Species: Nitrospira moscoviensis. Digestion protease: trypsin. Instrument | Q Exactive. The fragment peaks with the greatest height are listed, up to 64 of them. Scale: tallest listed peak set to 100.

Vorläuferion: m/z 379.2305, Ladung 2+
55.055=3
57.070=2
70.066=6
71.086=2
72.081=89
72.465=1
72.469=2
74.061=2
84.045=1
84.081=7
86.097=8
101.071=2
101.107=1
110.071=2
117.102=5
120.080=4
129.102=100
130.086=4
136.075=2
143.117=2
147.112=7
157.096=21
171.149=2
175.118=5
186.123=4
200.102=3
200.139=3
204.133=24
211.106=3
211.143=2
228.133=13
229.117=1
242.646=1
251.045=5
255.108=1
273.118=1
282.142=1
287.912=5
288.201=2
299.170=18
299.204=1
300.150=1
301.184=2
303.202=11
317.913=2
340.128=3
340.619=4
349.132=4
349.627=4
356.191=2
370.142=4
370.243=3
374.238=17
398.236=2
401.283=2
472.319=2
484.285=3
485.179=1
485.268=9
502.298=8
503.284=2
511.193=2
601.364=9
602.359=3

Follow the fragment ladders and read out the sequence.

In neutral form, the 2+ precursor at m/z 379.2305 has a mass of 756.446 Da.

The y series goes from the C-terminus, and its starting value is water plus a proton (19.018):
y1 147.112: +128.094 = K
y2 204.133: +57.021 = G
y3 303.202: +99.069 = V
y4 374.238: +71.036 = A
y5 502.298: +128.060 = Q
y6 601.364: +99.066 = V
From the last y ion up to MH+: 156.09 = maybe R, or G + V; order not shown

The steps fix [156.09]VQAVGK, where a mass stands for residues that they leave open.

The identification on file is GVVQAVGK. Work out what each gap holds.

156.09 Da is GV, whose residues add up to 156.090.
Calculated mass 756.449 Da; observed 756.446 Da.

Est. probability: 0.99
Fragment ions:
mz,ion
129.102,a2
72.081,immonium V
204.133,y2
157.096,b2
299.170,internal-VQA
374.238,y4
228.133,internal-VQ
303.202,y3
485.268,y5-NH3
601.364,y6
502.298,y5
147.112,y1
84.081,immonium K-NH3
186.123,y2-H2O
130.086,y1-NH3
200.102,internal-QA
200.139,internal-VQ-CO
356.191,internal-QAVG
101.071,immonium Q
398.236,internal-VVQA
301.184,y6++
101.107,immonium K
84.045,immonium Q-NH3